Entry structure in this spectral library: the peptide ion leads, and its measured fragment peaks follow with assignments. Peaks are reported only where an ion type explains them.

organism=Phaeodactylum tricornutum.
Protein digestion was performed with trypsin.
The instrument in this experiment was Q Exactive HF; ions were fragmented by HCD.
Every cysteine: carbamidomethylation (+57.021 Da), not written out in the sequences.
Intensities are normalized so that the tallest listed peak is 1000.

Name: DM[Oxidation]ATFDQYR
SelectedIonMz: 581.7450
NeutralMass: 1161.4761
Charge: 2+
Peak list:
101.071 64 = immonium Q
120.081 1000 = immonium F
136.076 312 = immonium Y
158.093 124 = y1-NH3
175.119 445 = y1
199.071 208 = b2-CH4SO
244.093 64 = internal DQ
263.070 302 = b2
270.107 70 = b3-CH4SO
321.155 63 = y2-NH3
466.241 275 = y3
728.333 233 = y5
829.386 248 = y6
882.406 76 = y7-H2O
900.418 383 = y7
Probability correct: 0.99

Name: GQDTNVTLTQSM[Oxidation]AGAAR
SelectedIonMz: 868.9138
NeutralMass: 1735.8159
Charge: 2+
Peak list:
169.061 181 = b2-NH3
175.119 749 = y1
186.087 475 = b2
331.126 261 = internal DTN
374.216 212 = y4
402.160 156 = b4
679.316 149 = y7
743.374 231 = y8-CH4SO
844.426 935 = y9-CH4SO
908.423 567 = y9
957.513 693 = y10-CH4SO
1021.499 203 = y10
1122.554 1000 = y11
1271.663 180 = y13-CH4SO
Probability correct: 0.99

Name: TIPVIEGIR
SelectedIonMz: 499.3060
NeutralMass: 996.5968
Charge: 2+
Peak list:
175.118 578 = y1
187.144 1000 = a2
197.128 225 = b2-H2O
345.222 143 = y3
587.349 610 = y5
686.420 221 = y6
783.469 562 = y7
Probability correct: 0.99